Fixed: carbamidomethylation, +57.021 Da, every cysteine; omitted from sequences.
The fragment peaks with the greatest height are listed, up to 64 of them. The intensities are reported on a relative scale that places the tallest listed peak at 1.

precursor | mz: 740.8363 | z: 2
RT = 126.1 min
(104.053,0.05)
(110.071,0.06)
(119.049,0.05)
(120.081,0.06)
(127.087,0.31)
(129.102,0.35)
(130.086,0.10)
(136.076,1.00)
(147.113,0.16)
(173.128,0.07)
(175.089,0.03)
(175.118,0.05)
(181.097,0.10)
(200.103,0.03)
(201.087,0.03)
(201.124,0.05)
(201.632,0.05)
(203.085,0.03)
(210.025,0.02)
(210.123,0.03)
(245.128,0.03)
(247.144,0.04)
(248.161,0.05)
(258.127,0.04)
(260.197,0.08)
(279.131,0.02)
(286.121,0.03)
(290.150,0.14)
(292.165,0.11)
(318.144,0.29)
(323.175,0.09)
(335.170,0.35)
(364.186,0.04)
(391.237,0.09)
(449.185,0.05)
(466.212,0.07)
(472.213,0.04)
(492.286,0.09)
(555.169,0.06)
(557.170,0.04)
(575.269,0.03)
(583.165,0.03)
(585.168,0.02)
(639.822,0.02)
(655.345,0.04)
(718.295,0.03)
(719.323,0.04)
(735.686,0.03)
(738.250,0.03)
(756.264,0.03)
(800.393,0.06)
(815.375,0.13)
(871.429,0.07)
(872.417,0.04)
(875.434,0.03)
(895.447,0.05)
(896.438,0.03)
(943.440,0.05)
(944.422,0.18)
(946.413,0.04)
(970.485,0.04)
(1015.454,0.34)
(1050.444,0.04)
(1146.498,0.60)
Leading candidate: (+43.01)-YKMAECYTMLK
Certainty: 0.98
Monoisotopic mass: 1479.6560 Da
From protein: Anaphase-promoting complex subunit 7 (ANAPC7, Q9UJX3)
Protein positions: 106-116
Species: Homo sapiens
Measured neutral mass: 1479.658 Da
Stretches of unproven order: Y1-K2
Peak labels: 136.076 imm(Y), 1146.498 y9, 335.170 b2, 129.102 y1-H2O, 1015.454 y8, 318.144 b2-NH3, 944.422 y7, 147.113 y1, 815.375 y6, 130.086 y1-NH3, 492.286 y4, 391.237 y3, 260.197 y2, 466.212 b3, 449.185 b3-NH3, 104.053 imm(M), 655.345 y5, 201.087 int(AE), 175.089 int(MA-CO), 203.085 int(MA)

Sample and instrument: Species: Homo sapiens. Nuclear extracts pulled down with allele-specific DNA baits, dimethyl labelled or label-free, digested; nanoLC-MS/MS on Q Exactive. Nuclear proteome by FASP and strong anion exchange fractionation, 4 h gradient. Sample details: strain: LoVo. The sample was digested using trypsin. These are HCD spectra.